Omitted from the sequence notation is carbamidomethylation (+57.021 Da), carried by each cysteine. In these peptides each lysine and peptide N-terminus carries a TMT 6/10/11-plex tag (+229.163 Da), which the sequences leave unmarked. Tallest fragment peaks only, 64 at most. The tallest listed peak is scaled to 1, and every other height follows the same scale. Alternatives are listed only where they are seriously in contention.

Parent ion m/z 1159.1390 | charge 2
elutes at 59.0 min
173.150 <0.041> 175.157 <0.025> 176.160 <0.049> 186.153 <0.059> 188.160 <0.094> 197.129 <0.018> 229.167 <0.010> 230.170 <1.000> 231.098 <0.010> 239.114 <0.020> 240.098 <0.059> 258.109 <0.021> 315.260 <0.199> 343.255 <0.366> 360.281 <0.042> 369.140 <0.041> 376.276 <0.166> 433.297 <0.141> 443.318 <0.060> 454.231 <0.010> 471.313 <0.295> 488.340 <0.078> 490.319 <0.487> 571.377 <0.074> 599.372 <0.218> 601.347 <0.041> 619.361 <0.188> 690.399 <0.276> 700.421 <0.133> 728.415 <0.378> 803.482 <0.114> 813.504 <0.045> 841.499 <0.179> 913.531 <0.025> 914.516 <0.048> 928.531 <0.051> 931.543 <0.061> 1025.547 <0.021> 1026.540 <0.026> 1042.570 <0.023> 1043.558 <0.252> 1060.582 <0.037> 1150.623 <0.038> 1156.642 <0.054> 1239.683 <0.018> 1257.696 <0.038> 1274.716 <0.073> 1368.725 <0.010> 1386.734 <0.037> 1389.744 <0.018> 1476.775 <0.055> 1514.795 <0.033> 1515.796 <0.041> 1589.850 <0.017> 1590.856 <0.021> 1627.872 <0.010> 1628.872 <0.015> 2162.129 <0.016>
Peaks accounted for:
376.276,y1
433.297,y2
490.319,y3
619.361,y4
690.399,y5
803.482,y6
931.543,y7
1060.582,y8
1274.716,y10
1389.744,y11
1476.775,y12
1589.850,y13
343.255,b1
471.313,b2
599.372,b3
728.415,b4
841.499,b5
928.531,b6
1043.558,b7
1156.642,b8
1257.696,b9
1386.734,b10
1514.795,b11
1627.872,b12
601.347,y4-18
913.531,y7-18
914.516,y7-17
1042.570,y8-18
1025.547,b7-18
1026.540,b7-17
1239.683,b9-18
1368.725,b10-18
315.260,a1
443.318,a2
571.377,a3
700.421,a4
813.504,a5
1150.623,prec-17^2
231.098,internal-TE
240.098,internal-QE-18
258.109,internal-QE
230.170,whole tag
1515.796,b11 M+1
1590.856,y13 M+1
1628.872,b12 M+1
Sequence: LQQEISDLTEQIAEGGK (near certain)
Formula: C94[13C]8H171N23[15N]2O35
Calculated mass: 2316.2579 Da
Share of listed intensity explained: 92%
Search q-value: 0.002
Measured neutral mass: 2316.263 Da
Cleavage: one end was not made by the enzyme
Stretches of unproven order: none

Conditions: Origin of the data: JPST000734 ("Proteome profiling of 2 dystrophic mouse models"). Sample source (organism): Mus musculus. Sample details: strain: C57BL/6 background; material: tibialis anterior muscle; health: mixed: healthy and Duchenne muscular dystrophy models; multiplexed genotypes: wild type, mdx, mdx52 (3 mice each); fraction: IEF fraction 18. Digestion enzyme: trypsin. Instrument: Q Exactive; fragmentation: HCD.